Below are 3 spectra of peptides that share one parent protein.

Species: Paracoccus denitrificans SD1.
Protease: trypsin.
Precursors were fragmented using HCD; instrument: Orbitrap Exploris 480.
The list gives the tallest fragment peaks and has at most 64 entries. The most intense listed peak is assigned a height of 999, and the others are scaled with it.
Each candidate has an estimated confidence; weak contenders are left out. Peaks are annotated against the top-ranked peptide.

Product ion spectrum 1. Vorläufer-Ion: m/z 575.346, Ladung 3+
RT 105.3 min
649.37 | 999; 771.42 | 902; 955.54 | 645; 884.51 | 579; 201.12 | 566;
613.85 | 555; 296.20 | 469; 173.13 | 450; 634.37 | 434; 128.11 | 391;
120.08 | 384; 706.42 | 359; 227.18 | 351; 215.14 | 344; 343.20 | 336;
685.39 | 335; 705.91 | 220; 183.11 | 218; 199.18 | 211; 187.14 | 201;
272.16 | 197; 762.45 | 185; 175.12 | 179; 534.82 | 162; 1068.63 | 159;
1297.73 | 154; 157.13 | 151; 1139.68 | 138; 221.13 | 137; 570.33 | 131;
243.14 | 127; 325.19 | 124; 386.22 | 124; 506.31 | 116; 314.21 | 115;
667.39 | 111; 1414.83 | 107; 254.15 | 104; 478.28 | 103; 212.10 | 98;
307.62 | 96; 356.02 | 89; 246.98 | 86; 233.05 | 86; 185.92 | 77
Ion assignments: 120.08 is immonium F; 173.13 is a2; 175.12 is y1; 183.11 is b2-H2O; 187.14 is internal TL-CO; 199.18 is internal LL-CO; 201.12 is b2; 215.14 is internal TL; 227.18 is internal LL; 254.15 is internal LAS-H2O; 272.16 is internal LAS; 296.20 is b3-H2O; 314.21 is b3; 343.20 is internal LASA; 386.22 is y6²⁺; 478.28 is y8²⁺; 506.31 is y4; 534.82 is y9²⁺; 570.33 is y10²⁺; 613.85 is y11²⁺; 634.37 is y5; 649.37 is y12²⁺; 705.91 is y13²⁺; 762.45 is y14²⁺; 771.42 is y6; 884.51 is y7; 955.54 is y8; 1068.63 is y9; 1139.68 is y10; 1297.73 is y12
First choice: VTLLASALALHQLFAR
Probability correct: 99%
Other possibilities: none in contention

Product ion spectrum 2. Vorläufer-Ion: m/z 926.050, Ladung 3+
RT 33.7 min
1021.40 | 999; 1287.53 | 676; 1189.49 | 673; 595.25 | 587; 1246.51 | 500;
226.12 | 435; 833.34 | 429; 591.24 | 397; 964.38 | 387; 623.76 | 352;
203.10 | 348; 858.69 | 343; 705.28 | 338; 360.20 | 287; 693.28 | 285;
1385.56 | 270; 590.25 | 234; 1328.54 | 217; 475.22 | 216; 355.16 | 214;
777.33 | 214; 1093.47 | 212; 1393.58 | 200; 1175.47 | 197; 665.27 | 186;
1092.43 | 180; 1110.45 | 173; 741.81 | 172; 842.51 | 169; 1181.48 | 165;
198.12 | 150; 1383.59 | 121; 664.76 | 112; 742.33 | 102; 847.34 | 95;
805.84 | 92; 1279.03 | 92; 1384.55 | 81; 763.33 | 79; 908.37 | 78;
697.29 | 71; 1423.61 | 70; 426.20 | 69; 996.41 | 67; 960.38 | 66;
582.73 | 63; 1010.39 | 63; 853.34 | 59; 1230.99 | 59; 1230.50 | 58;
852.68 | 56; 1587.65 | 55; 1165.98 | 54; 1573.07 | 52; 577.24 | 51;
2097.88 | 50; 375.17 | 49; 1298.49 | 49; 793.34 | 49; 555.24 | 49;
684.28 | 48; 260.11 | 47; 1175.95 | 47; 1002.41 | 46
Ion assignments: 198.12 is internal PQ-CO; 203.10 is b2; 226.12 is internal PQ; 260.11 is internal MQ; 355.16 is internal PQE; 360.20 is y4; 426.20 is internal PQEA; 475.22 is y5; 555.24 is internal PQEAE; 590.25 is y6; 595.25 is y12²⁺; 623.76 is y13²⁺; 697.29 is y14²⁺; 705.28 is y7; 833.34 is y8; 858.69 is y25³⁺; 964.38 is y9; 1010.39 is y20²⁺; 1021.40 is y10; 1092.43 is y11; 1110.45 is y22²⁺; 1189.49 is y12; 1246.51 is y13; 1279.03 is y25-NH3²⁺; 1287.53 is y25²⁺; 1393.58 is y14; 1587.65 is b15
First choice: TTPQEAETHDSGEFGPAGMQDDDGGRA
Probability correct: 99%
Other possibilities: none in contention

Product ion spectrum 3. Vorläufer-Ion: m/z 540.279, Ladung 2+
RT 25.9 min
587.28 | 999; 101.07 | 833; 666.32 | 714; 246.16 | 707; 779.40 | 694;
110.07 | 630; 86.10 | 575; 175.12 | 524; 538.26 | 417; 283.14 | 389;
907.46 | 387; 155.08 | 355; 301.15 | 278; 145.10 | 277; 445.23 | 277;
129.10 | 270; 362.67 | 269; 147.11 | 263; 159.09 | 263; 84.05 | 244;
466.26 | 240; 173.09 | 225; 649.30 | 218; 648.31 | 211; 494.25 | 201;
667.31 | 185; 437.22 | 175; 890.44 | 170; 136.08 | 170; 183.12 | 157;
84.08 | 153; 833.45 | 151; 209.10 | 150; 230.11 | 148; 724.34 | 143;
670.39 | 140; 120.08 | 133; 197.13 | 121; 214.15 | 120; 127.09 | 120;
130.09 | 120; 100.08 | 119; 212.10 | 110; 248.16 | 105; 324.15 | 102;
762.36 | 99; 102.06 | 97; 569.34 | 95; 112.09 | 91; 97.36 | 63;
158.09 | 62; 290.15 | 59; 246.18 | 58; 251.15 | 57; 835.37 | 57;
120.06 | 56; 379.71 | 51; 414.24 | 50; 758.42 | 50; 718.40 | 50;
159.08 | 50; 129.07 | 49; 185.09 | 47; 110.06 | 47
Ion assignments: 84.05 is immonium Q-NH3; 86.10 is immonium L/I; 101.07 is immonium Q; 112.09 is immonium R-NH3; 120.08 is immonium F; 145.10 is a2; 155.08 is b2-H2O; 158.09 is y1-NH3; 173.09 is b2; 175.12 is y1; 212.10 is internal TQ-H2O; 230.11 is internal TQ; 283.14 is b3-H2O; 290.15 is y2; 301.15 is b3; 414.24 is b4; 437.22 is y3; 445.23 is y7-H2O²⁺; 538.26 is y4; 648.31 is y5-H2O; 666.32 is y5; 779.40 is y6; 890.44 is y7-NH3; 907.46 is y7
First choice: ATQIQTFDR
Probability correct: 99%
Other possibilities: none in contention
Probable co-eluting peptide: IGWHPEDAR [z=2] - 246.16 is y2; 494.25 is b4; 587.28 is y5; 724.34 is y6; 835.37 is b7

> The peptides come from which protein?
MscS Mechanosensitive ion channel (Pden_3862, A1B8T4).

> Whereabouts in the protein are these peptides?
VTLLASALALHQLFAR (327-342), ATQIQTFDR (650-658), TTPQEAETHDSGEFGPAGMQDDDGGRA (804-830).

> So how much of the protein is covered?
52 of its 830 residues (6%).